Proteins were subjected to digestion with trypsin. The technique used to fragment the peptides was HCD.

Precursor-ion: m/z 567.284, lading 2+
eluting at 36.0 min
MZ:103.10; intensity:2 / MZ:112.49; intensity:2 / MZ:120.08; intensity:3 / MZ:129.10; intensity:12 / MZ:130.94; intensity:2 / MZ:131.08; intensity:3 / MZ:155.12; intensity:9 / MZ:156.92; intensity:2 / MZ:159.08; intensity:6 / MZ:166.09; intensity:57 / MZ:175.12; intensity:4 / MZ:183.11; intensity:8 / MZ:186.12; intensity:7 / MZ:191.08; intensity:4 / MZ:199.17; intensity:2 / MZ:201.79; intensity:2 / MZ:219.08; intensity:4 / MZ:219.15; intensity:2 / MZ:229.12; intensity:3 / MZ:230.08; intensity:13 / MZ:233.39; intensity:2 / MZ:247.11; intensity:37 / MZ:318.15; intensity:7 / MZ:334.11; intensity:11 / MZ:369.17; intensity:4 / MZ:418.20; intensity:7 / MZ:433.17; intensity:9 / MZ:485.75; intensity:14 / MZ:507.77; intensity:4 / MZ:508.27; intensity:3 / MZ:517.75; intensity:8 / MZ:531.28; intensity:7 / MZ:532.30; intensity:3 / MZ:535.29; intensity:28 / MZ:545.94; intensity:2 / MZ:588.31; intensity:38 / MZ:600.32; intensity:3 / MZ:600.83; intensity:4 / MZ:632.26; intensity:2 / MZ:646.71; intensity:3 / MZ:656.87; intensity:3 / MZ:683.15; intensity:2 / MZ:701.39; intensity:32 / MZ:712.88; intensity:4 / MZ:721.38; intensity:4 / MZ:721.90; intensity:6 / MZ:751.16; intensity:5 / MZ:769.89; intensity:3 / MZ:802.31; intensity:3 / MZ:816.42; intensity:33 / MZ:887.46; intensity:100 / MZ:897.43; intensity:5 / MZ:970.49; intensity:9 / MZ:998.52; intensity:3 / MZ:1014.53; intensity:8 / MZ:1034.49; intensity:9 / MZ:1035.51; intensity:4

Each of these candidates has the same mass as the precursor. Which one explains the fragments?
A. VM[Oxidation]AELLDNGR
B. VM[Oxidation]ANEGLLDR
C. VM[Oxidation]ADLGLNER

Choice C (VM[Oxidation]ADLGLNER).

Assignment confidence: confident, 99%
Peak assignments:
y(1) 175.12
y(3) 418.20
y(4) 531.28
y(5) 588.31
y(6) 701.39
y(7) 816.42
y(8) 887.46
y(9) 1034.49
y(9)^2 517.75
b(2) 247.11
b(3) 318.15
b(4) 433.17
y(9)-CH4SO 970.49
y(9)-CH4SO^2 485.75
b(2)-CH4SO 183.11
b(4)-CH4SO 369.17
precursor-CH4SO^2 535.29
int. M[Oxidation]A-CO 191.08
int. M[Oxidation]A 219.08
int. DL 229.12
int. M[Oxidation]AD 334.11